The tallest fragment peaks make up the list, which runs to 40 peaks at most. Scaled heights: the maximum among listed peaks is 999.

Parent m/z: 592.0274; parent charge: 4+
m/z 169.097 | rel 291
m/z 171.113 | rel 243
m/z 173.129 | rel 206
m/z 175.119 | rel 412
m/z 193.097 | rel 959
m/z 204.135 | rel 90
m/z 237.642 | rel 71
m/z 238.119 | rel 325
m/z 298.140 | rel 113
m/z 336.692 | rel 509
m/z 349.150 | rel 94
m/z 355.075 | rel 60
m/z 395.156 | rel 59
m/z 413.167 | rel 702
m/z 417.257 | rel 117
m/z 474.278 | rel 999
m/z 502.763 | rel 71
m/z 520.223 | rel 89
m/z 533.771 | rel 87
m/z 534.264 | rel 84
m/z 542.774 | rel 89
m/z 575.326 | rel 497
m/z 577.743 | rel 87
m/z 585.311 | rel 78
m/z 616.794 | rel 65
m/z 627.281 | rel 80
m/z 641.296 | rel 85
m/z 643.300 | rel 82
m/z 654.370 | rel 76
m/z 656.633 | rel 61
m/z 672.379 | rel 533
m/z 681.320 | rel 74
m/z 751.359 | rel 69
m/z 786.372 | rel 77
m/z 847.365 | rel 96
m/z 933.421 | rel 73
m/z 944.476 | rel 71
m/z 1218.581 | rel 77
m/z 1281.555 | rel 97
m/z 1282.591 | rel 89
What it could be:
* (+57.02)-YQEEM(+15.99)KHYVPAEDPTGGGKR | long shot
* (+57.02)-YQEEMKH(+15.99)YVPAEDPTGGGKR | long shot
Peak assignments (top candidate):
m/z 175.119: y1
m/z 417.257: y4
m/z 474.278: y5
m/z 237.642: y5++
m/z 575.326: y6
m/z 672.379: y7
m/z 336.692: y7++
m/z 542.774: y11++
m/z 349.150: b2
m/z 1281.555: b9
m/z 847.365: b13++
m/z 654.370: y7-H2O
m/z 533.771: y11-H2O++
m/z 534.264: y11-NH3++
m/z 193.097: a1
m/z 169.097: internal PA
m/z 298.140: internal PAE
m/z 413.167: internal PAED

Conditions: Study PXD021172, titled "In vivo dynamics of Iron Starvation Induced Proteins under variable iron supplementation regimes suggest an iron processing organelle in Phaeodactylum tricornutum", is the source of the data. The sample material stems from Phaeodactylum tricornutum. Conditions of this sample: material: cells. Digestion of the proteins employed trypsin. The spectra were recorded on Q Exactive Plus.